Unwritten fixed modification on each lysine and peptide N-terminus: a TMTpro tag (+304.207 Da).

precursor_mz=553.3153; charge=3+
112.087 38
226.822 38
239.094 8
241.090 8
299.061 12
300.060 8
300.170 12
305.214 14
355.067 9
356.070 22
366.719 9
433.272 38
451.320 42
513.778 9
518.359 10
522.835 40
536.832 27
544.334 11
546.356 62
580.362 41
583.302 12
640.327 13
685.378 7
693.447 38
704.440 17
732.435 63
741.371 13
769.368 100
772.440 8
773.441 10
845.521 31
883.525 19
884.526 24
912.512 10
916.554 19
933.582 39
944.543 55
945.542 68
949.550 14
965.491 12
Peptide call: YDGEPVLEK
Reliability: 99%
Alternatives: nothing close
Mods: only the fixed ones
Molecular formula: C63[13C]14H122N12[15N]4O23
Calculated mass: 1656.9220 Da
Mass error: +1.3 ppm
From protein: Hydrolase, alpha/beta fold family (pcbD, Q6MRP5)
Precursor neutral mass: 1656.924 Da
Explained peaks: 305.214 [tag ion] | 451.320 [y1] | 580.362 [y2] | 583.302 [b2] | 640.327 [b3] | 693.447 [y3] | 741.371 [a4] | 769.368 [b4] | 965.491 [b6]

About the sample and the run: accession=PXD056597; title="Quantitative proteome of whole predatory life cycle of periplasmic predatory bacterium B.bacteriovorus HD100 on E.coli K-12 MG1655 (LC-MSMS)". This sample is of Bdellovibrio bacteriovorus HD100 origin. The sample: strain: HD100 and K-12 MG1655; material: cell pellet; genotype: wild type; medium: Ca/HEPES buffer. Proteolysis: trypsin. Run on Orbitrap Fusion Lumos.